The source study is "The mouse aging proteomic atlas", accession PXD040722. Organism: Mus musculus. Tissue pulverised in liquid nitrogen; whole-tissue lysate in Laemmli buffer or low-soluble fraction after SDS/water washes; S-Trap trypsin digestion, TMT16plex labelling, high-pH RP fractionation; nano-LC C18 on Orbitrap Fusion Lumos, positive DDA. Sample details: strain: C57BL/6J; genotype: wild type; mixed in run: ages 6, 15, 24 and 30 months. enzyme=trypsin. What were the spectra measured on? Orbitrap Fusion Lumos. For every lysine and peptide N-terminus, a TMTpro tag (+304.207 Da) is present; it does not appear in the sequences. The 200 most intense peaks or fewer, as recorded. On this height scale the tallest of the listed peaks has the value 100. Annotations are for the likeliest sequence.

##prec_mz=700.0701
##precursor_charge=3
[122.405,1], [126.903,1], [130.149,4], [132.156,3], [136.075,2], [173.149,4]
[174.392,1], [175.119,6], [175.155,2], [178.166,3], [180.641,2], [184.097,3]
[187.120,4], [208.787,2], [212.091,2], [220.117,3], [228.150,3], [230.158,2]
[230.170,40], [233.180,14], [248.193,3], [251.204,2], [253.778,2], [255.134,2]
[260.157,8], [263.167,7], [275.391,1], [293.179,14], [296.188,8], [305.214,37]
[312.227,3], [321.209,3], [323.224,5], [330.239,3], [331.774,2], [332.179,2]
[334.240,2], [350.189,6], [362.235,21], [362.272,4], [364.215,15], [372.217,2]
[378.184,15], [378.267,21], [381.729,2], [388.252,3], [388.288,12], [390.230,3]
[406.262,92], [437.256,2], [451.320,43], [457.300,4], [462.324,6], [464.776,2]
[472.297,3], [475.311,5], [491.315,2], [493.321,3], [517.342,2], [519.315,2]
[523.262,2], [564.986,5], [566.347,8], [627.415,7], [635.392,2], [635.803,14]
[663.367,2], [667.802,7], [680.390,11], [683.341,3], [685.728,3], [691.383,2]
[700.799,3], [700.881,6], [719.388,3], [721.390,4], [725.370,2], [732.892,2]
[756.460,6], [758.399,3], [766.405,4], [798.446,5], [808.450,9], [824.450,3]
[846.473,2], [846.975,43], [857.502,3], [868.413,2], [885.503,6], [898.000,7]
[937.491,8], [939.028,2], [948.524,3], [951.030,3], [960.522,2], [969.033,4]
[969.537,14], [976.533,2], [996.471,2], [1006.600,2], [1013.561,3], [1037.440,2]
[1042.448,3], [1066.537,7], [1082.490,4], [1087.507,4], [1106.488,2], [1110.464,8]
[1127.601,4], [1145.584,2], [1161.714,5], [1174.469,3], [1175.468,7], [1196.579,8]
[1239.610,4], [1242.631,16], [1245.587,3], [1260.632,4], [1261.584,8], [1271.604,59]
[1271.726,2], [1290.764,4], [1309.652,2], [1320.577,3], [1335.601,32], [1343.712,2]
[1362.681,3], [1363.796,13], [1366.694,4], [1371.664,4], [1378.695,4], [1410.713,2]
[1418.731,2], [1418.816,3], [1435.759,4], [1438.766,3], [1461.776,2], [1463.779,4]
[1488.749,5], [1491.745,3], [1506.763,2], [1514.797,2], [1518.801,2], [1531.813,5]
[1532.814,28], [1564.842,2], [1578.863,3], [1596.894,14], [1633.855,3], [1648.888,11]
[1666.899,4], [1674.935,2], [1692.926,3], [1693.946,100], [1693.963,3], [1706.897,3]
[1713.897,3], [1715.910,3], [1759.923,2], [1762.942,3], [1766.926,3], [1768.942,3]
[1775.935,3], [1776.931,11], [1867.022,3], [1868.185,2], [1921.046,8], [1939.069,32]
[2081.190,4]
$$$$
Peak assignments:
| m/z | ion |
|---|---|
| 451.32 | y1 +K |
| 566.35 | y2 +D |
| 680.39 | y3 +N |
| 808.45 | y4 +Q |
| 937.49 | y5 +E |
| 1066.54 | y6 +E |
| 798.45 | y8 2+ +PK |
| 846.98 | y9 2+ +P |
| 564.99 | y9 3+ |
| 406.26 | b1 +T |
| 1161.71 | b5 |
| 1290.76 | b6 +E |
| 1418.82 | b7 +Q |
| 824.45 | b9 2+ +ND |
| 663.37 | y3-NH3 |
| 1578.86 | y8-NH3 |
| 1674.94 | y9-H2O |
| 378.27 | a1 |
| 627.42 | int PPK |
| 756.46 | int PPKE |
| 885.50 | int PPKEE |
| 1013.56 | int PPKEEQ |
| 305.21 | cleaved tag |
Rank 1: TPPKEEQNDK
Assignment confidence: high
PTMs: only the fixed ones; Molecular formula: C73[13C]21H155N17[15N]6O29; Monoisotopic mass: 2097.1888 Da; Precursor error: -0.1 ppm; Explained intensity: 27%; Bond coverage: 8 of 9; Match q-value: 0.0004; Protein's organism: Mus musculus; Order not shown by the fragments: P3-K4